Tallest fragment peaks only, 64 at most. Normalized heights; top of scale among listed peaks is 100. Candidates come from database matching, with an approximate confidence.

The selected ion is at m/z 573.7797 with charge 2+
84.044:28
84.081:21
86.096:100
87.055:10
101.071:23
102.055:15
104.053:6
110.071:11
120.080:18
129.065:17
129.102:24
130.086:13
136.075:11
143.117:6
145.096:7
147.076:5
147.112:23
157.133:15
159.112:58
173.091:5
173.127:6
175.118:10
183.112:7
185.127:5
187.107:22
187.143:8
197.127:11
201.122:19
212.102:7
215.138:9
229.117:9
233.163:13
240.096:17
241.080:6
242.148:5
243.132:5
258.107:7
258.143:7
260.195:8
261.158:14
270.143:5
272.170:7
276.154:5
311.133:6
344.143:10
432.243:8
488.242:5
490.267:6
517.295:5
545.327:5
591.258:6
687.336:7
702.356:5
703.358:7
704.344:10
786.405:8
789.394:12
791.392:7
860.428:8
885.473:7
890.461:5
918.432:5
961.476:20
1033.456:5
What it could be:
1) LDDVLEDAEK, high, 99%
Elemental formula: C48H79N11O21 | Mass error: -0.3 ppm | Bond coverage: 7 of 9 | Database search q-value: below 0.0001 | Protein match: 26S proteasome non-ATPase regulatory subunit 6 (PSMD6, A0A671UKP9) | Position in protein: 105-114 | Organism: Sparus aurata | Measured neutral mass: 1145.545 Da | Residues whose order the peaks leave open: E6-A8
Peak assignments: 86.10 [immonium L/I], 84.04 [immonium E-H2O], 129.10 [y1-H2O], 147.11 [y1], 84.08 [immonium K-NH3], 201.12 [a2], 102.06 [immonium E], 130.09 [y1-NH3], 344.14 [b3], 704.34 [y6], 229.12 [b2], 258.14 [y2-H2O], 591.26 [y5], 276.15 [y2], 1033.46 [y9], 918.43 [y8]

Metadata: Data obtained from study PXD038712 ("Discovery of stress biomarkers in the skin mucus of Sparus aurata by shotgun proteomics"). Biological source: Sparus aurata. Conditions of this sample: material: skin mucus; treatment: hypoxia. Cleavage enzyme: trypsin. The instrument used was Q Exactive.